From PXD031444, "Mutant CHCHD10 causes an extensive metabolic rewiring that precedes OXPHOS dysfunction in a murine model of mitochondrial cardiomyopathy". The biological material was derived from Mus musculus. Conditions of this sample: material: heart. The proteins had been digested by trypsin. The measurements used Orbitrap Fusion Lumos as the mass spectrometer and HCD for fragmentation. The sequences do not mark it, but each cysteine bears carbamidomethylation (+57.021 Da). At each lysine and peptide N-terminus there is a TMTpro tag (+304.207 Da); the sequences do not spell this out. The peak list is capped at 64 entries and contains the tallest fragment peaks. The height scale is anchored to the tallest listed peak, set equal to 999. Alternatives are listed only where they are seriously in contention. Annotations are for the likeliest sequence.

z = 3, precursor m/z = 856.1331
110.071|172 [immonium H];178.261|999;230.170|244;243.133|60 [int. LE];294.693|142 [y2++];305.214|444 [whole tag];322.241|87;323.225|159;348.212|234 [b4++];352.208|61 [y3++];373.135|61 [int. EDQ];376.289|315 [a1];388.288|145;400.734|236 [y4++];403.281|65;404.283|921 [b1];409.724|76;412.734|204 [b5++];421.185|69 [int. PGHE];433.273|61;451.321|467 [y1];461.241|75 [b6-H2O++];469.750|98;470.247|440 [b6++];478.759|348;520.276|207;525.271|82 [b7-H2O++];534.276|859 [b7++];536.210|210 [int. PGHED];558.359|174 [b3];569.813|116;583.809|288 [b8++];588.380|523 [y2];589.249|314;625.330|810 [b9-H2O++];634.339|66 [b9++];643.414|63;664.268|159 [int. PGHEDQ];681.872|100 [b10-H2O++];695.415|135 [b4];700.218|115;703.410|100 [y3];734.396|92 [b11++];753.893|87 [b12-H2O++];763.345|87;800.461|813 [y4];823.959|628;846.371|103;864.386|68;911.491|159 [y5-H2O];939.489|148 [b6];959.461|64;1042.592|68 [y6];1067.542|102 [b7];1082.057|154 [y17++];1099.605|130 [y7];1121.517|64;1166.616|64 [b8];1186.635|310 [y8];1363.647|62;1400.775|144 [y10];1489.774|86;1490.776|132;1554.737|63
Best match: VPGHEDQVTISGLEPDHK, probability 99%
Modifications: only the fixed ones
Matched intensity: 69%
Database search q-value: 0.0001
Precursor neutral mass: 2565.377 Da
Order not shown by the fragments: P2-G3, L13-E14